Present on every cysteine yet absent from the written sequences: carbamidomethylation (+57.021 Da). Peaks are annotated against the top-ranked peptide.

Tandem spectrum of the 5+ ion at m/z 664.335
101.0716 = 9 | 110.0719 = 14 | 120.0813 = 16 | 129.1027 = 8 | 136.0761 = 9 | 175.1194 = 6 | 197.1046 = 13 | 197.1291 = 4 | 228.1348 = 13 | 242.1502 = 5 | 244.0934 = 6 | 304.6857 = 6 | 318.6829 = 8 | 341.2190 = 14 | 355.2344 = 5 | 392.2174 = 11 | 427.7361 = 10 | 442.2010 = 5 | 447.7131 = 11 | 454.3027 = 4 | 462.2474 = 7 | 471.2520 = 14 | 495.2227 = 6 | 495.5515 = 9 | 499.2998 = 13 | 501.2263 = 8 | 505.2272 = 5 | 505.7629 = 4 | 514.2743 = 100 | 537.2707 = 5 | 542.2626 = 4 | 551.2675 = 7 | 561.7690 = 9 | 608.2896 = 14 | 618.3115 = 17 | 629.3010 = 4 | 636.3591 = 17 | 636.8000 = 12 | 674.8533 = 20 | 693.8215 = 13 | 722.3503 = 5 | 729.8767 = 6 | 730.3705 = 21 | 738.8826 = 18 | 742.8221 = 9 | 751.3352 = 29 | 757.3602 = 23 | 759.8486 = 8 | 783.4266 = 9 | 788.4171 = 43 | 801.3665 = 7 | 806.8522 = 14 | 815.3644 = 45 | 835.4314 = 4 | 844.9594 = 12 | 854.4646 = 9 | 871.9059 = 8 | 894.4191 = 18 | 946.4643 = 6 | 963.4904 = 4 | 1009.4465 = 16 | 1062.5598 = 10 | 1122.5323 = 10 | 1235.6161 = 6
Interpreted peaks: Q immonium = 101.0716, H immonium = 110.0719, F immonium = 120.0813, y1 = 175.1194, b2-NH3 = 197.1046, int VQ = 228.1348, int QI = 242.1502, int DQ = 244.0934, b6++ = 318.6829, int QIV = 341.2190, int QLL = 355.2344, b7++ = 392.2174, b8++ = 427.7361, y8++ = 447.7131, int IVQL = 454.3027, b9-H2O++ = 462.2474, b9++ = 471.2520, b5 = 499.2998, b14+++ = 501.2263, y9++ = 505.2272, y4 = 514.2743, b10-H2O++ = 542.2626, b10++ = 551.2675, y10++ = 561.7690, b11++ = 608.2896, y11++ = 618.3115, y5 = 629.3010, b6 = 636.3591, b12++ = 636.8000, y12++ = 674.8533, b13++ = 693.8215, y13-H2O++ = 729.8767, y13-NH3++ = 730.3705, y13++ = 738.8826, b14-NH3++ = 742.8221, b14++ = 751.3352, y7 = 757.3602, b7 = 783.4266, y14++ = 788.4171, b15-NH3++ = 806.8522, b15++ = 815.3644, y15++ = 844.9594, b8 = 854.4646, b16++ = 871.9059, y8 = 894.4191, y9 = 1009.4465, y10 = 1122.5323, y11 = 1235.6161
Ranked matches: {"GRTALHFASCNGNDQIVQLLLDHGADPNQR": "near certain, 99%"}
Modified residues: only the fixed ones; Formula: C139H221N47O46S; Calculated monoisotopic mass: 3316.6120 Da; Bonds covered: 22 of 29; Protein: Ankyrin repeat domain-containing protein 54 (ANKRD54, Q6NXT1); Position in protein: 143-172; Observed mass: 3316.639 Da

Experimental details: In terms of species, the sample is from Homo sapiens. The sample: strain: HEK293; material: cells; fraction: 06. enzyme=trypsin. The method of fragmentation was HCD.